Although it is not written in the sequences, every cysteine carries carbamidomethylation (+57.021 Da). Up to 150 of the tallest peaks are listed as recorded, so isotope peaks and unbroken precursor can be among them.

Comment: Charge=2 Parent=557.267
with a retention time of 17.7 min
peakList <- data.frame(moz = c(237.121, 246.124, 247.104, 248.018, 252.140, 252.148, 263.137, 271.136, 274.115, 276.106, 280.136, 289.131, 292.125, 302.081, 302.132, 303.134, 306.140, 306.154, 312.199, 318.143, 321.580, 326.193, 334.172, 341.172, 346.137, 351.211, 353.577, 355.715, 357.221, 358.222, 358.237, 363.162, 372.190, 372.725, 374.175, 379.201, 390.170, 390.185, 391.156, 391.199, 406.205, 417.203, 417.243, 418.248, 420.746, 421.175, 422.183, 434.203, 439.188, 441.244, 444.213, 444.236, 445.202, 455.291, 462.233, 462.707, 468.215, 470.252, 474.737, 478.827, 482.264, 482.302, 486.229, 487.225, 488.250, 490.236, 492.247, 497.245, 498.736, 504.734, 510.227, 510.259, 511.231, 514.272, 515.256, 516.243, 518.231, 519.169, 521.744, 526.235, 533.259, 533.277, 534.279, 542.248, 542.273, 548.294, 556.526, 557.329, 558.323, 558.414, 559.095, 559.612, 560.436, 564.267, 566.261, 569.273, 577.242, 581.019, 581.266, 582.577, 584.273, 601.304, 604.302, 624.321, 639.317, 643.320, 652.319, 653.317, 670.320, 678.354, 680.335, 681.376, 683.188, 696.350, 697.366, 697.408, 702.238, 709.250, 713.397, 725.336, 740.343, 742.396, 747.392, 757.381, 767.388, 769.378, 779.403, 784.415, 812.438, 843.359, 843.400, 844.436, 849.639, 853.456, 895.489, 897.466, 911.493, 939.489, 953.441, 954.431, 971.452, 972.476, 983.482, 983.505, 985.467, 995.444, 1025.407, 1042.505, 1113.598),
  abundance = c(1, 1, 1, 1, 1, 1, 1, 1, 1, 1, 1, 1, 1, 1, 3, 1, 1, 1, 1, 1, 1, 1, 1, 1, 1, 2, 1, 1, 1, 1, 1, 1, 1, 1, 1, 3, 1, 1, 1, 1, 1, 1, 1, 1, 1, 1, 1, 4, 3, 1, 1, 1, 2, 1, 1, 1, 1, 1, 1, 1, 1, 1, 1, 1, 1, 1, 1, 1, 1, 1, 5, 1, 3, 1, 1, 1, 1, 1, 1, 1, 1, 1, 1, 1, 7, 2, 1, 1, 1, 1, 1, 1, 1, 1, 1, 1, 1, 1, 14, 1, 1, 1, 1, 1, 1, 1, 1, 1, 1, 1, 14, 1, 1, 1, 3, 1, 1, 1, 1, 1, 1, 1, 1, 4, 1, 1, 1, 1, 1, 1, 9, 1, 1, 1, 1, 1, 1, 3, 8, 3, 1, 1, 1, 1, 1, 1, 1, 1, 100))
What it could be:
1. AAQYVAAHPGE [0.99]
Chemical formula: C49H72N14O16
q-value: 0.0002
Taxon: Caulobacter vibrioides
Neutral mass: 1112.519 Da
Order taken from the database: P9-E11
Matched peaks: 271.136 [b3], 302.132 [y3], 303.134 [y3 M+1], 306.154 [int. AHP], 391.199 [int. QYV], 406.205 [a4], 421.175 [y4-H2O], 434.203 [b4], 439.188 [y4], 462.233 [int. AQYV], 474.737 [b10-H2O++], 486.229 [y9++], 510.227 [y5], 511.231 [y5 M+1], 515.256 [b5-H2O], 516.243 [b5-NH3], 521.744 [y10++], 533.277 [b5], 581.266 [y6], 604.302 [b6], 680.335 [y7], 843.400 [y8], 953.441 [y9-H2O], 954.431 [y9-NH3], 971.452 [y9], 1042.505 [y10]

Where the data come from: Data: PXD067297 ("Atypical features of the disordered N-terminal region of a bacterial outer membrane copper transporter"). Sampled organism(s): Caulobacter vibrioides NA1000. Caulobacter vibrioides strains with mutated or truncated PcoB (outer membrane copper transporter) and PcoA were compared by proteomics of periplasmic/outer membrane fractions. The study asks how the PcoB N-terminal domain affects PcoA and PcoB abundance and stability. Sample conditions: strain: NA1000; medium: PYE. The digest was prepared with trypsin. Instrument = timsTOF Pro.